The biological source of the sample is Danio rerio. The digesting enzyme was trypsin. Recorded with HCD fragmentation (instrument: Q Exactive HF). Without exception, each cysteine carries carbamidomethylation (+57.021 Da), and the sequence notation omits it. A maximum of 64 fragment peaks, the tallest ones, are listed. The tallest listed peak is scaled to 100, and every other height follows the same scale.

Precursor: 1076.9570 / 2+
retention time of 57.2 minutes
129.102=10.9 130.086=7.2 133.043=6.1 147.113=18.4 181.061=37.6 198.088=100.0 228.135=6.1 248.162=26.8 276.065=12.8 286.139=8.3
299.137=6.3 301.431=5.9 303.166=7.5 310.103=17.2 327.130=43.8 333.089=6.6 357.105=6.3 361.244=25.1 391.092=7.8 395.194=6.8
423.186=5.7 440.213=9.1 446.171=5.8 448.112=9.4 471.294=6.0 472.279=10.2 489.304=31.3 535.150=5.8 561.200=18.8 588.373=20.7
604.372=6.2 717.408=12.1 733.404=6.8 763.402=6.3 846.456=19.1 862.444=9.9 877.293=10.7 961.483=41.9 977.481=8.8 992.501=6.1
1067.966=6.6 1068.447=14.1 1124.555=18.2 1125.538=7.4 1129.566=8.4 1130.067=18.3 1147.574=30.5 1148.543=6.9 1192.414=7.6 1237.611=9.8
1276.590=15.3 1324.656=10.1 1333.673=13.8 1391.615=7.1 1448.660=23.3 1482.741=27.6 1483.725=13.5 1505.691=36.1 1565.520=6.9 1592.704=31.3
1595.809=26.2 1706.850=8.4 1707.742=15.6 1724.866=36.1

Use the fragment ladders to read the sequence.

A neutral mass of 2151.899 Da follows from the precursor at m/z 1076.9570 with charge 2+.

Series: y; read from: C-terminus; start: water plus a proton (19.018):
y1 147.113: +128.095 = K
y2 248.162: +101.049 = T
y3 361.244: +113.082 = L/I
y4 489.304: +128.060 = Q
y5 588.373: +99.069 = V
y6 717.408: +129.035 = E
y7 846.456: +129.048 = E
y8 961.483: +115.027 = D
y9 1147.574: +186.091 = W
y ion 1448.660: +301.086 = residues not identified by this step
y ion 1505.691: +57.031 = G
y ion 1592.704: +87.013 = S
y ion 1707.742: +115.038 = D
Intact peptide (MH+) less the final y ion: 445.16 = residues not identified by this step

The b series is read from the N-terminus and starts from a proton (1.007):
b ion 286.139: +285.132 = a gap consistent with E + R, or V + W
b ion 446.171: +160.032 = C(+57.02)
b ion 561.200: +115.029 = D
b ion 877.293: +316.093 = residues not identified by this step
b ion 1192.414: +315.121 = a gap consistent with E + W
b ion 1565.520: +373.106 = residues not identified by this step

From b 877.293, y 1448.660 and the neutral mass: 172.04 = a gap consistent with D + G
From b 877.293, y 1147.574 and the neutral mass: 129.05 = E

The steps fix (285.132 Da)CDSG(172.04 Da)EWDEEVQLTK, where a mass stands for residues that they leave open. Leu and Ile weigh the same, so both are written L.

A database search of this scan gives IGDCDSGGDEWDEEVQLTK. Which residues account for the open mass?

285.132: IGD, 285.132 by calculation
172.04: GD, 172.048 by calculation
The whole peptide comes to 2151.890 Da, against 2151.899 measured.

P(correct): 99%
Fragment assignments:
ion	m/z
y1-H2O	129.102
y1-NH3	130.086
imm C(cam)	133.043
y1	147.113
int. VQ	228.135
y2	248.162
int. DC	276.065
b3	286.139
int. GDC	333.089
y3	361.244
int. DCD	391.092
b4	446.171
int. GDCD	448.112
y4-H2O	471.294
y4-NH3	472.279
y4	489.304
b5	561.200
y5	588.373
y6	717.408
y7	846.456
b9	877.293
y8	961.483
precursor-H2O++	1067.966
precursor-NH3++	1068.447
y9-H2O	1129.566
y9	1147.574
b11	1192.414
y10	1276.590
y11	1391.615
y12	1448.660
y13	1505.691
b14	1565.520
y14	1592.704
y15	1707.742